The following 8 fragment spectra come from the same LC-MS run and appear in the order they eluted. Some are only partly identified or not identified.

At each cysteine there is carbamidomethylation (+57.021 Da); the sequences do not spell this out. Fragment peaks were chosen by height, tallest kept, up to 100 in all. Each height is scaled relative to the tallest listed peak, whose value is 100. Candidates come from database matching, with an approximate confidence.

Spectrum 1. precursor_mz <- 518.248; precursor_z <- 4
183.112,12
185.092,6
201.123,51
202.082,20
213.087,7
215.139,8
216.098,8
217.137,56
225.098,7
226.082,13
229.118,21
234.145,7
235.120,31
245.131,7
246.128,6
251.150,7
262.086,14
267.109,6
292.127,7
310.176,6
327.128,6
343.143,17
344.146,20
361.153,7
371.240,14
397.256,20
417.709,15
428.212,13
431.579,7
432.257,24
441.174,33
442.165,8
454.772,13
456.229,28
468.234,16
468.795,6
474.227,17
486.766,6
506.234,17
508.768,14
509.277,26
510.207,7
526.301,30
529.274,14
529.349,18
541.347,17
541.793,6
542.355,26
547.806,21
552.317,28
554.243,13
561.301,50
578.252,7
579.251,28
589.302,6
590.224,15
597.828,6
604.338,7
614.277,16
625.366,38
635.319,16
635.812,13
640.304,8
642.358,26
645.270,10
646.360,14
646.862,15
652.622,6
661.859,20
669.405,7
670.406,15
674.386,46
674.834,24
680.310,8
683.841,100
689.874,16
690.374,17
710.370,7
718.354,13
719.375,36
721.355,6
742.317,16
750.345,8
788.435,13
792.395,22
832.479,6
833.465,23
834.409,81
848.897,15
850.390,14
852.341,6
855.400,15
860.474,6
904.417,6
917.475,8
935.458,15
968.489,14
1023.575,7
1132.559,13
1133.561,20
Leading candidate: IMQNTDPHSQEYVEHLK selected as M+1
Match confidence: 40%
Next best: IMQ(+0.98)NTDPHSQEYVEHLK (25%); IMQN(+0.98)TDPHSQEYVEHLK (20%)
Explained peaks (best match): y3+ at 397.256; y4+ at 526.301; y5+ at 625.366; y6+ at 788.435; y7+ at 917.475; y9+ at 1132.559; y10++ at 635.319; y11++ at 683.841; y11+++ at 456.229; y14++ at 848.897; b2+ at 245.131; y4-NH3+ at 509.277; y11-H2O++ at 674.834; y15-NH3++ at 904.417; a2+ at 217.137; int PHSQE at 579.251; int PHSQEY at 742.317; y9+ isotope at 1133.561

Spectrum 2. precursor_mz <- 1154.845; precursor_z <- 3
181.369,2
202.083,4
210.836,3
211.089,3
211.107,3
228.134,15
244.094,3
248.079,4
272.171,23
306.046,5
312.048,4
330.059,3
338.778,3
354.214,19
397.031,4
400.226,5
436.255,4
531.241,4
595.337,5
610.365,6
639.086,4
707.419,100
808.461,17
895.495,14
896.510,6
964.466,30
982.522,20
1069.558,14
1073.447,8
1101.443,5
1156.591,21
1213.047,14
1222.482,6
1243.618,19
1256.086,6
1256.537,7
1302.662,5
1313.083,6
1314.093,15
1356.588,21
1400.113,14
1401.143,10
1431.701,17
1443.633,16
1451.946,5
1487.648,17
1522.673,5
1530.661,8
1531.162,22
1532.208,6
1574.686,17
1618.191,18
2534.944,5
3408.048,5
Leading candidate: LNSSSSSSSNSSNEREDFDSTSSSSSTPPLQPR selected as M+1
Match confidence: 80%
Next best: LNSSSSSSSNSSN(+0.98)EREDFDSTSSSSSTPPLQPR (10%)
Either deamidation, or the instrument picked a heavier isotope.
Organism: Homo sapiens
Explained peaks (best match): y2+ at 272.171; y3+ at 400.226; y5+ at 610.365; y6+ at 707.419; y6++ at 354.214; y7+ at 808.461; y8+ at 895.495; y9+ at 982.522; y10+ at 1069.558; y11+ at 1156.591; y12+ at 1243.618; y14+ at 1431.701; y24++ at 1313.083; y25++ at 1356.588; y26++ at 1400.113; y27++ at 1443.633; y29++ at 1530.661; b2+ at 228.134; b2-NH3+ at 211.107; b13-NH3+ at 1222.482; b21-NH3++ at 1101.443; int NS at 202.083; int NE at 244.094; int PPLQ at 436.255; y29++ isotope at 1531.162

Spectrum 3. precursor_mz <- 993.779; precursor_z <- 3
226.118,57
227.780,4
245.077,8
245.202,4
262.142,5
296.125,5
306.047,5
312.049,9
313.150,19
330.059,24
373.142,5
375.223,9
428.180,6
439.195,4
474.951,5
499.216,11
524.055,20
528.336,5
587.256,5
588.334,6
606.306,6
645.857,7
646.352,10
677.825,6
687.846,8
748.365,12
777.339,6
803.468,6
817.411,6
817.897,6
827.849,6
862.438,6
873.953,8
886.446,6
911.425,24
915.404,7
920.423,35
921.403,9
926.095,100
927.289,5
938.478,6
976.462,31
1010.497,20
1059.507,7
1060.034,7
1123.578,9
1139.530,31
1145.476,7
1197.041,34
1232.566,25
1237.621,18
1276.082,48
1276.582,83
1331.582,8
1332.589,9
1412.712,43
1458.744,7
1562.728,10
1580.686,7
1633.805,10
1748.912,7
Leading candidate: DSPQSADCNQEIATSHNIVYCGGVLDK selected as M+1
Match confidence: 85%
Next best: other (15%)
PTMs: only the fixed ones | Organism: Homo sapiens
Explained peaks: y2+ at 262.142; y3+ at 375.223; y6+ at 588.334; y7+ at 748.365; y8+ at 911.425; y9+ at 1010.497; y10+ at 1123.578; y11+ at 1237.621; y12++ at 687.846; y15+ at 1633.805; y15++ at 817.411; y16++ at 873.953; y17++ at 938.478; y19++ at 1059.507; y20++ at 1139.530; y21++ at 1197.041; y22++ at 1232.566; y23++ at 1276.082; y25+++ at 926.095; b4+ at 428.180; y24-NH3++ at 1331.582; int SPQ at 313.150; int PQSAD at 499.216; y23++ isotope at 1276.582

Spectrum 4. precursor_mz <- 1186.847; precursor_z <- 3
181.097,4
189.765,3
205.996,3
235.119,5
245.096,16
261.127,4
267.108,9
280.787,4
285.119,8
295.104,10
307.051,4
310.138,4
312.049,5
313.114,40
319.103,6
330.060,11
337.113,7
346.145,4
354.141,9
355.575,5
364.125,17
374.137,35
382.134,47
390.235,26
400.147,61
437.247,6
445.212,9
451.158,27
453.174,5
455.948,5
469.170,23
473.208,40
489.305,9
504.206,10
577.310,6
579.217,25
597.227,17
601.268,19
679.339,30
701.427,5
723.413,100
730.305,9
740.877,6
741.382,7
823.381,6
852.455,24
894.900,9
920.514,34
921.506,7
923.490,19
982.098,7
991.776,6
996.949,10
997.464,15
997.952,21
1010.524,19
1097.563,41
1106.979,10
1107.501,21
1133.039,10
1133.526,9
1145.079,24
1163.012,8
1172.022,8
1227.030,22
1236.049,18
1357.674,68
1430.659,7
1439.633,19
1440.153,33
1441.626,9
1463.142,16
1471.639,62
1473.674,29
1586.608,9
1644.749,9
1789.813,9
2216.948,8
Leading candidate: QGSGSSQPMEVQ(+0.98)EGYGFGSGDDPYSSAEPHVSGVK
Match confidence: 45%
Next best: QGSGSSQ(+0.98)PMEVQEGYGFGSGDDPYSSAEPHVSGVK (20%); QGSGSSQPMEVQEGYGFGSGDDPYSSAEPHVSGVK selected as M+1 (20%); other (15%)
Organism: Homo sapiens
Explained peaks (best match): y4+ at 390.235; y5+ at 489.305; y7+ at 723.413; y8+ at 852.455; y9+ at 923.490; y10+ at 1010.524; y11+ at 1097.563; y13+ at 1357.674; y13++ at 679.339; y16+ at 1644.749; y18++ at 894.900; y20++ at 996.949; y22++ at 1106.979; y24++ at 1236.049; b6+ at 504.206; y23-NH3++ at 1163.012; y24-H2O++ at 1227.030; b4-NH3+ at 313.114; b5-NH3+ at 400.147; int PHVSGV at 577.310

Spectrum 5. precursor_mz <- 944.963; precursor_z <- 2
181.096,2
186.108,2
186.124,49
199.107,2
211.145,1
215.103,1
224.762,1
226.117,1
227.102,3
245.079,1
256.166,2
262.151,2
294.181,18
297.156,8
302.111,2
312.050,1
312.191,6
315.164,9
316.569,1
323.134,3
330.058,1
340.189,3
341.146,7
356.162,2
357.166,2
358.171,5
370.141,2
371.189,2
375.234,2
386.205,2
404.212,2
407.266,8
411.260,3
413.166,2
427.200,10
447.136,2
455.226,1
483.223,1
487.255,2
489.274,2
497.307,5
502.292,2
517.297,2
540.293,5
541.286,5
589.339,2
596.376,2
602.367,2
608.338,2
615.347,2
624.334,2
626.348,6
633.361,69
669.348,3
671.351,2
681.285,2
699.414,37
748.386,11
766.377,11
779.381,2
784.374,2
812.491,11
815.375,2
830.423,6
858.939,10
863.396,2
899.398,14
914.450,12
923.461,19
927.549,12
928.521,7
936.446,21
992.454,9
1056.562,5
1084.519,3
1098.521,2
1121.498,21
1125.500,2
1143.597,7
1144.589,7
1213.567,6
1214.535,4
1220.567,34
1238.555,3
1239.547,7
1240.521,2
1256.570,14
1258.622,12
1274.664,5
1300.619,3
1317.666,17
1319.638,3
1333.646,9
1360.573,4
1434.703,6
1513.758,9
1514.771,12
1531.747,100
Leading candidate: (+43.01)-EGKPTIVEEDDPELFK
Match confidence: 99%
PTMs: carbamylation on the N-terminus | Organism: Homo sapiens
Explained peaks: y2+ at 294.181; y3+ at 407.266; y5+ at 633.361; y6+ at 748.386; y8+ at 992.454; y9+ at 1121.498; y10+ at 1220.567; y11+ at 1333.646; y12+ at 1434.703; y13+ at 1531.747; y13++ at 766.377; y14++ at 830.423; y15++ at 858.939; b3+ at 358.171; b4+ at 455.226; b6+ at 669.348; b11+ at 1256.570; y5-H2O+ at 615.347; y13-H2O+ at 1513.758; b3-NH3+ at 341.146; b11-H2O+ at 1238.555; b11-NH3+ at 1239.547; b15-NH3++ at 863.396; precursor-NH3++ at 936.446; int PT-H2O at 181.096; int GK at 186.124; int PT at 199.107; int PE at 227.102; int ED at 245.079; int PTI at 312.191; int PEL at 340.189; int PTIV at 411.260; int PELF at 487.255; y13-H2O+ isotope at 1514.771

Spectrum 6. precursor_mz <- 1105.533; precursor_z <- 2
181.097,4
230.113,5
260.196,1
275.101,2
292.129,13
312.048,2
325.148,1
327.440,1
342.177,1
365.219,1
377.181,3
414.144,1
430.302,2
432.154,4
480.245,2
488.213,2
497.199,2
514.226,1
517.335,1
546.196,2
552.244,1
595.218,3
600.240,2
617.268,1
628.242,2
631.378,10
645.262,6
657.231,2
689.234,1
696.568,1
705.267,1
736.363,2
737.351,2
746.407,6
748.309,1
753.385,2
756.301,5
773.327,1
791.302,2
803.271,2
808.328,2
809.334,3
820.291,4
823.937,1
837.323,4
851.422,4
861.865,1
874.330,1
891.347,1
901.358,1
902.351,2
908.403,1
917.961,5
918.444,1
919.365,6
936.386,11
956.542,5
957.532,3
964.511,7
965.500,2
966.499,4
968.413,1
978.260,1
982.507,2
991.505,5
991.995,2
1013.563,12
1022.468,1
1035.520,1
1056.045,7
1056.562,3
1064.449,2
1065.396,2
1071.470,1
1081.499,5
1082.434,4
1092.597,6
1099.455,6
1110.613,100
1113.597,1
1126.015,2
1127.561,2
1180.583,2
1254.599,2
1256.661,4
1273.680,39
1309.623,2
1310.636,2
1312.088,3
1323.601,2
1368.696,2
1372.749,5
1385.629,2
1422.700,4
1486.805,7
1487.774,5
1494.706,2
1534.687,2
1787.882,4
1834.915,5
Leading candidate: YQMGDQNVYPGPIDNSGLLK selected as M+1
Match confidence: 90%
PTMs: none | Organism: Homo sapiens
Explained peaks: y2+ at 260.196; y4+ at 430.302; y5+ at 517.335; y6+ at 631.378; y7+ at 746.407; y9+ at 956.542; y10+ at 1013.563; y11+ at 1110.613; y12+ at 1273.680; y13+ at 1372.749; b2+ at 292.129; b5+ at 595.218; b7+ at 837.323; b8+ at 936.386; b9+ at 1099.455; y11-H2O+ at 1092.597; y12-NH3+ at 1256.661; b2-NH3+ at 275.101; b6-H2O+ at 705.267; b7-NH3+ at 820.291; b8-NH3+ at 919.365; b9-NH3+ at 1082.434; int QNV at 342.177; int PGPI at 365.219; int NVY at 377.181; int QMGD at 432.154; int PGPID at 480.245

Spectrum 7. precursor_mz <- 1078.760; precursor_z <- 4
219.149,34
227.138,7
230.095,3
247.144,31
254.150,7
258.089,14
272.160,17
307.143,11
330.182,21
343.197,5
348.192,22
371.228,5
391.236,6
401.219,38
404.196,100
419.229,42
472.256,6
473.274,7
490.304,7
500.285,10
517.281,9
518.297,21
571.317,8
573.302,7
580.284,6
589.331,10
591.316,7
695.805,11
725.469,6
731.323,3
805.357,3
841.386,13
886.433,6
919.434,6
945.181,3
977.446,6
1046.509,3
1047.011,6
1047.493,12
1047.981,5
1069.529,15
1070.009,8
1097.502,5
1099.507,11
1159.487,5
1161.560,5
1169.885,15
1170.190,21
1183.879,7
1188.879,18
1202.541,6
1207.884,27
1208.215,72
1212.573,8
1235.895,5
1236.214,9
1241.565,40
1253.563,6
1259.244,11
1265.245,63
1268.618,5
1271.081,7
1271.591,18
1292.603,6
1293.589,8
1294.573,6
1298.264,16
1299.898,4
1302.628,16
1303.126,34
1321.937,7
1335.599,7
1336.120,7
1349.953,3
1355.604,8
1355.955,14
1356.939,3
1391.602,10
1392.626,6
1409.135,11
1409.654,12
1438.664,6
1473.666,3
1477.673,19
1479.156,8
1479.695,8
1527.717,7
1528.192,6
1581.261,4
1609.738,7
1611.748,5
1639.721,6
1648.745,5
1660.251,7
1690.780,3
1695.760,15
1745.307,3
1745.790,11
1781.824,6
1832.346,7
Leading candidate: FVTAVATGGPDNQVHFEGYQVSNQCMALVRDECLLPCK selected as M+1
Match confidence: 35%
Next best: FVTAVATGGPDN(+0.98)QVHFEGYQVSNQCMALVRDECLLPCK (20%); FVTAVATGGPDNQVHFEGYQVSN(+0.98)QCMALVRDECLLPCK (15%); FVTAVATGGPDNQVHFEGYQVSNQ(+0.98)CMALVRDECLLPCK (10%); other (20%)
Explained peaks (best match): y2+ at 307.143; y3+ at 404.196; y4+ at 517.281; y7+ at 919.434; y17++ at 1047.493; y21++ at 1271.081; y22++ at 1335.599; y23++ at 1409.135; y24++ at 1477.673; y30+++ at 1188.879; y31+++ at 1207.884; y32+++ at 1241.565; y33+++ at 1265.245; y34+++ at 1298.264; y35+++ at 1321.937; b2+ at 247.144; b3+ at 348.192; b4+ at 419.229; b5+ at 518.297; b6+ at 589.331; y29-H2O++ at 1745.307; y29-NH3++ at 1745.790; b3-H2O+ at 330.182; b4-H2O+ at 401.219; b5-H2O+ at 500.285; b6-H2O+ at 571.317; b33-H2O++ at 1832.346; a2+ at 219.149; a4+ at 391.236; a5+ at 490.304; int PC-CO at 230.095; int VTA-H2O at 254.150; int PC at 258.089; int VTA at 272.160; int TAVA at 343.197; int VTAV at 371.228; y31+++ isotope at 1208.215; y21++ isotope at 1271.591

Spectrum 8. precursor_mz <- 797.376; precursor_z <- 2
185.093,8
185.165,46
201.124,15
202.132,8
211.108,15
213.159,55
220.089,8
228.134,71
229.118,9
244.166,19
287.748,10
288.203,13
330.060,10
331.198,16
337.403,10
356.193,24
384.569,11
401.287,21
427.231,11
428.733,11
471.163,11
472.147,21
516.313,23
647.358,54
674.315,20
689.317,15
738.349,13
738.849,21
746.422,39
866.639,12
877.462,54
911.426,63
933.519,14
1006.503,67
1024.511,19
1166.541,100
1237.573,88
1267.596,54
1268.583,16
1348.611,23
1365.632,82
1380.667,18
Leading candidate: VQQACEMVMDILR selected as M+1
Match confidence: 90%
PTMs: only the fixed ones | Organism: Homo sapiens
Explained peaks: y2+ at 288.203; y3+ at 401.287; y4+ at 516.313; y5+ at 647.358; y6+ at 746.422; y7+ at 877.462; y8+ at 1006.503; y9+ at 1166.541; y10+ at 1237.573; y11+ at 1365.632; b2+ at 228.134; b3+ at 356.193; b4+ at 427.231; y11-NH3+ at 1348.611; y11-H2O++ at 674.315; y12-H2O++ at 738.349; b2-NH3+ at 211.108; int DI-CO at 201.124; int DI at 229.118; y12-H2O++ isotope at 738.849

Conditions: Source species: Homo sapiens. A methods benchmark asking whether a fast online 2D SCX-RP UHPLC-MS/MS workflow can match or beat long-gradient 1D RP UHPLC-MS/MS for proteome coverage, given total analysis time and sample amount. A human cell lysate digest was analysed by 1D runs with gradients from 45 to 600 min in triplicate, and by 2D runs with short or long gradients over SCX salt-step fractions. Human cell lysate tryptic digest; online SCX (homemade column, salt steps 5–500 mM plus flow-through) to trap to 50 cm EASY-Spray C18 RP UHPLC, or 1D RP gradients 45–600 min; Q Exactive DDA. Conditions of this sample: material: cell lysate tryptic digest; method: 1D RP UHPLC-MS/MS, 360 min gradient. Digest: trypsin. Fragmentation used: HCD.